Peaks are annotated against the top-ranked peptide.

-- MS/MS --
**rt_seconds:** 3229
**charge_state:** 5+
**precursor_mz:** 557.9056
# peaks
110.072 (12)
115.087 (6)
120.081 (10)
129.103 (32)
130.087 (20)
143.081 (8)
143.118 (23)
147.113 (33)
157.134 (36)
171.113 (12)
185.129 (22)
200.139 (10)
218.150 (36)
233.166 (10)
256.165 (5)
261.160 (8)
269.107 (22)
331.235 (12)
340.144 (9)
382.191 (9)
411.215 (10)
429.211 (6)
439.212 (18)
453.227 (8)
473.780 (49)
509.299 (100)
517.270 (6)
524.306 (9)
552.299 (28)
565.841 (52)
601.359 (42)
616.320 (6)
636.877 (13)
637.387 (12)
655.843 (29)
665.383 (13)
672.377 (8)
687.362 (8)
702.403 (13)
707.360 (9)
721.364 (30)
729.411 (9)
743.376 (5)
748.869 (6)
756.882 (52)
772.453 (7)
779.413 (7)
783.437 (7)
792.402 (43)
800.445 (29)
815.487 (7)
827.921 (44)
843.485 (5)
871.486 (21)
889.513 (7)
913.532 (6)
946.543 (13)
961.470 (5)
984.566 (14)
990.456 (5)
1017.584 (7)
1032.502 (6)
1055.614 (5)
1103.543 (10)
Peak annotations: 147.113: y1, 218.150: y2, 331.235: y3, 946.543: y9, 473.780: y9 2+, 1017.584: y10, 509.299: y10 2+, 565.841: y11 2+, 601.359: y12 2+, 636.877: y13 2+, 171.113: b2, 439.212: b4, 552.299: b5, 665.383: b6, 655.843: b12 2+, 721.364: b13 2+, 756.882: b14 2+, 792.402: b15 2+, 827.921: b16 2+, 129.103: y1-H2O, 130.087: y1-NH3, 200.139: y2-H2O, 143.118: a2, 411.215: a4, 637.387: a6, 115.087: AA-CO internal, 143.081: AA internal, 157.134: AL-CO internal, 185.129: AL internal, 256.165: AAL internal, 269.107: MH internal, 340.144: AMH internal, 382.191: MHI internal, 453.227: AMHI internal, 110.072: immonium H, 120.081: immonium F
Call: VAMHILNNGRFGMAAALAGTMRGIIAK via the M+1 peak [high, 90%]
Mods: none
Formula: C121H206N38O31S3
Calculated mass: 2783.4873 Da
Cleavages seen: 14 of 26
Measured neutral mass: 2784.492 Da (M+1 peak)
Order not fixed by the main ion series: V1-A2, M3-H4, N7-G12, G19-I24

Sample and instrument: Sample source (organism): Homo sapiens. The proteins underwent trypsin digestion. Fragmentation type: HCD.